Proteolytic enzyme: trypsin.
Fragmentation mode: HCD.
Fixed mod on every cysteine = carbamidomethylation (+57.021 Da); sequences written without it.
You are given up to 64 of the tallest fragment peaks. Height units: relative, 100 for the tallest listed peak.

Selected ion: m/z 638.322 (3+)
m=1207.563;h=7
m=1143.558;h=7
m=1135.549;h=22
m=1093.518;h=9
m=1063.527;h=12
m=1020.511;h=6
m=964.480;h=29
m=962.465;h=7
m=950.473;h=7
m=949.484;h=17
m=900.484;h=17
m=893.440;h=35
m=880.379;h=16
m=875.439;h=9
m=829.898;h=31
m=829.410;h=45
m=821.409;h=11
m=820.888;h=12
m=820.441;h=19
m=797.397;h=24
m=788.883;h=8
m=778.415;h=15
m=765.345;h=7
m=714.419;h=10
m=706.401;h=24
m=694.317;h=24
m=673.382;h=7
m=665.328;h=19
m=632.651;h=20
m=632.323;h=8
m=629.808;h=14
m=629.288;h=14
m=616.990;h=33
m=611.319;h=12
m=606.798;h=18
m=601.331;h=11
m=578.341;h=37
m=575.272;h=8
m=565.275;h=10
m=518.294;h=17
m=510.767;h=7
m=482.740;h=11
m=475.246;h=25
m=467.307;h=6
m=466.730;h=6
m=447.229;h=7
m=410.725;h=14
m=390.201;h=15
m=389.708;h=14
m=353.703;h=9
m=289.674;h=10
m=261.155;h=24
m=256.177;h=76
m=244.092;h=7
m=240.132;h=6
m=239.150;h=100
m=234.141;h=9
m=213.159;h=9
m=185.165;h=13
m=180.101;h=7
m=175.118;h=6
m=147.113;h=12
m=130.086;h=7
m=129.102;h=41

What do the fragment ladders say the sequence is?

Taking the precursor at m/z 638.322 with its charge of 3+, we get a neutral mass of 1911.944 Da.

y ladder, read from the C-terminal end, beginning with water plus a proton (19.018):
y1 147.113: +128.095 = K
y ion 261.155: +114.042 = tentatively N, or G + G
y ion 390.201: +129.046 = E
y ion 518.294: +128.093 = K
y ion 665.328: +147.034 = M(+15.99)
y ion 778.415: +113.087 = L/I
y ion 893.440: +115.025 = D
y ion 964.480: +71.040 = A
y ion 1093.518: +129.038 = E
y ion 1207.563: +114.045 = N
Remainder from the last y ion to MH+: 705.39 = residues left unassigned

The b-ion series, read from the N-terminus, with a start of 1.007 (one proton):
b2 256.177: +255.170 = a gap that may be R + V (this step gives no order)
b ion 578.341: +322.164 = residues left unassigned
b ion 706.401: +128.060 = Q
b ion 820.441: +114.040 = N
b ion 949.484: +129.043 = E
b ion 1135.549: +186.065 = a gap that may be W, or A + D, or E + G (this step gives no order)

These singly charged ions give only part of the sequence: <255.170><322.164>QNEADLM(+15.99)KE<114.042>K. Leu and Ile weigh the same, so both are written L.

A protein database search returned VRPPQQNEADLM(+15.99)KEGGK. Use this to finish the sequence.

VR accounts for the 255.170 gap (calc. 255.170).
PPQ accounts for the 322.164 gap (calc. 322.164).
GG accounts for the 114.042 gap (calc. 114.043).
The peptide's calculated mass is 1911.947 Da.

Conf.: 0.99
Assignments: [(239.15, "b(2)-NH3"), (256.18, "b(2)"), (129.10, "y(1)-H2O"), (578.34, "b(5)"), (893.44, "y(8)"), (616.99, "parent-CH4SO 3+"), (964.48, "y(9)"), (475.25, "b(8) 2+"), (706.40, "b(6)"), (261.16, "y(3)"), (694.32, "internal-PPQQNE"), (1135.55, "b(10)"), (632.65, "parent-NH3 3+"), (820.44, "b(7)"), (665.33, "y(6)"), (900.48, "y(9)-CH4SO"), (518.29, "y(5)"), (949.48, "b(8)"), (778.42, "y(7)"), (390.20, "y(4)"), (389.71, "y(7) 2+"), (410.73, "b(7) 2+"), (147.11, "y(1)"), (820.89, "y(15)-NH3 2+"), (601.33, "y(6)-CH4SO"), (482.74, "y(9) 2+"), (714.42, "y(7)-CH4SO"), (289.67, "b(5) 2+"), (565.28, "internal-PPQQN"), (875.44, "y(8)-H2O"), (353.70, "b(6) 2+"), (1093.52, "y(10)"), (632.32, "parent-H2O 3+"), (447.23, "y(8) 2+"), (510.77, "b(9) 2+"), (244.09, "internal-NE"), (130.09, "y(1)-NH3"), (1207.56, "y(11)"), (1143.56, "y(11)-CH4SO"), (466.73, "b(8)-NH3 2+")]